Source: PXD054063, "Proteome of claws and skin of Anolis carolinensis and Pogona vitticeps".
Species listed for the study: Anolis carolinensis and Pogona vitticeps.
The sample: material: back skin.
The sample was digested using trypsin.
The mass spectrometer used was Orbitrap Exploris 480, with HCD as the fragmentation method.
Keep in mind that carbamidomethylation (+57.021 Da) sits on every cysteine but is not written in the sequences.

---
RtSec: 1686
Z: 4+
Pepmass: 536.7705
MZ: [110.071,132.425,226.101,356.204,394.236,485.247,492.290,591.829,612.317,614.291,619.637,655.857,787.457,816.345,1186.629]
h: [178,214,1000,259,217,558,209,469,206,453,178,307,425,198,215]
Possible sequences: {"RQAEESDEQANVHLSKFR": "probable, 90%"}
Modifications: none | Formula: C89H142N30O32 | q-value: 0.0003 | Taxon: Pogona vitticeps | Measured neutral mass: 2143.053 Da
Fragment annotation: 110.071 [imm(H)]; 356.204 [b3]; 394.236 [y6++]; 485.247 [b4]; 591.829 [y10-NH3++]; 614.291 [b5]; 655.857 [y11-H2O++]; 787.457 [y6]; 816.345 [b7]